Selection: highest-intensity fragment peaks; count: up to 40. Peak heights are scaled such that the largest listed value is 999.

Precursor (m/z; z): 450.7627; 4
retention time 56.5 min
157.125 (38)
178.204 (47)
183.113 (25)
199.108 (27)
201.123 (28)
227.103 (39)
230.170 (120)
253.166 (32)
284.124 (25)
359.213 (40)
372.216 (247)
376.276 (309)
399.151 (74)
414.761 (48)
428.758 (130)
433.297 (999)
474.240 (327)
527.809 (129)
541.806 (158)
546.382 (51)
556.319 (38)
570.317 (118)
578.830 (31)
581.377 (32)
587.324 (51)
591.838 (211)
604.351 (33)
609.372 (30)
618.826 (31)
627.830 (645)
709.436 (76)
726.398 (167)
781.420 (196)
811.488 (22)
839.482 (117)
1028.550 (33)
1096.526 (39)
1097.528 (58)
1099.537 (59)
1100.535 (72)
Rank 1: [TMT6plex]-EDLRLPEGDLGK[TMT6plex] (99%)
Mods: a TMT 6/10/11-plex tag on the N-terminus and a TMT 6/10/11-plex tag on K12
Elemental formula: C73[13C]8H136N18[15N]2O25
Theoretical neutral mass: 1799.0195 Da
Precursor mass error: +1.2 ppm
Share of listed intensity explained: 74%
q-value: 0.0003
From protein: Eukaryotic translation initiation factor 5A-1 (Eif5a, P63242)
Taxon: Mus musculus
Observed mass: 1799.022 Da
Order not fixed by the main ion series: P6-E7
Identified fragments:
157.125 (38) = n/a
178.204 (47) = n/a
183.113 (25) = n/a
199.108 (27) = int PE-CO
201.123 (28) = n/a
227.103 (39) = int PE
230.170 (120) = intact tag
253.166 (32) = n/a
284.124 (25) = int PEG
359.213 (40) = b1
372.216 (247) = b4++
376.276 (309) = y1
399.151 (74) = int PEGD
414.761 (48) = n/a
428.758 (130) = b5++
433.297 (999) = y2
474.240 (327) = b2
527.809 (129) = n/a
541.806 (158) = b7++
546.382 (51) = y3
556.319 (38) = n/a
570.317 (118) = b8++
578.830 (31) = n/a
581.377 (32) = n/a
587.324 (51) = b3
591.838 (211) = n/a
604.351 (33) = n/a
609.372 (30) = n/a
618.826 (31) = b9-H2O++
627.830 (645) = b9++
709.436 (76) = n/a
726.398 (167) = b4-NH3
781.420 (196) = n/a
811.488 (22) = n/a
839.482 (117) = b5-NH3
1028.550 (33) = n/a
1096.526 (39) = n/a
1097.528 (58) = n/a
1099.537 (59) = n/a
1100.535 (72) = n/a

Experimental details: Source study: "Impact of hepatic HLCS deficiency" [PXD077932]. Biological source: Mus musculus. The sample: run type: fraction series; material: liver; genotype: Hlcs floxed; time: 24 h fasted; tmt mix: eGFP-injected control and iCre-injected Hlcs liver knockout; fraction: 14. Cleaved with trypsin. Which instrument and fragmentation? Orbitrap Fusion Lumos and HCD.